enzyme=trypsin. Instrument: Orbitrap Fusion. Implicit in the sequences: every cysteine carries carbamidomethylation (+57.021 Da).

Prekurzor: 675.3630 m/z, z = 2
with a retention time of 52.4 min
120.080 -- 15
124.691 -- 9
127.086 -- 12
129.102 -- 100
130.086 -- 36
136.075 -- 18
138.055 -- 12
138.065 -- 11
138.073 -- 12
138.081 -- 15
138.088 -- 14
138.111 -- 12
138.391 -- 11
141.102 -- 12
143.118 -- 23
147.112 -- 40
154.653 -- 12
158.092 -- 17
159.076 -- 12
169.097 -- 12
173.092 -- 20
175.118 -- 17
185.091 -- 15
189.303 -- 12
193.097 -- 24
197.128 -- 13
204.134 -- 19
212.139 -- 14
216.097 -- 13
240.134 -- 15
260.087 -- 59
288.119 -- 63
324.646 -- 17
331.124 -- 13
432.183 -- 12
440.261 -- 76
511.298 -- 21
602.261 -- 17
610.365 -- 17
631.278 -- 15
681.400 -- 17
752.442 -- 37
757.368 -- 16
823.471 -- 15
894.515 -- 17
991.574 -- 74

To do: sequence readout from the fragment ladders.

Precursor at m/z 675.3630 and 2+, hence neutral mass 1348.711 Da.

y ions: C-terminus first, starting mass water plus a proton (19.018):
y1 175.118: +156.100 = R
y? 440.261: +265.143 = a gap consistent with H + K
y? 511.298: +71.037 = A
y? 610.365: +99.067 = V
y? 681.400: +71.035 = A
y? 752.442: +71.042 = A
y? 823.471: +71.029 = A
y? 894.515: +71.044 = A
y? 991.574: +97.059 = P
Taking the last y ion from MH+ leaves 358.14 = an open gap

b ladder (N-terminus first), start = proton (1.007):
b2 173.092: +172.085 = a gap consistent with A + T
b3 288.119: +115.027 = D

Between the cleavages of b 288.119 and y 991.574, by the precursor mass: 71.03 = A

From these steps alone: <172.085>DAPAAAAVA<265.143>R.

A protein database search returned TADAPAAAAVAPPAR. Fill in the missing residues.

172.085: TA, 172.085 by calculation
265.143: PPA, 265.143 by calculation
Its calculated mass is 1348.710 Da, and the precursor gives 1348.711.

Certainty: confident, 99%
Annotated peaks: 158.092 (y1-NH3); 173.092 (b2); 175.118 (y1); 240.134 (internal APA); 288.119 (b3); 440.261 (y4); 511.298 (y5); 610.365 (y6); 681.400 (y7); 752.442 (y8); 823.471 (y9); 894.515 (y10); 991.574 (y11)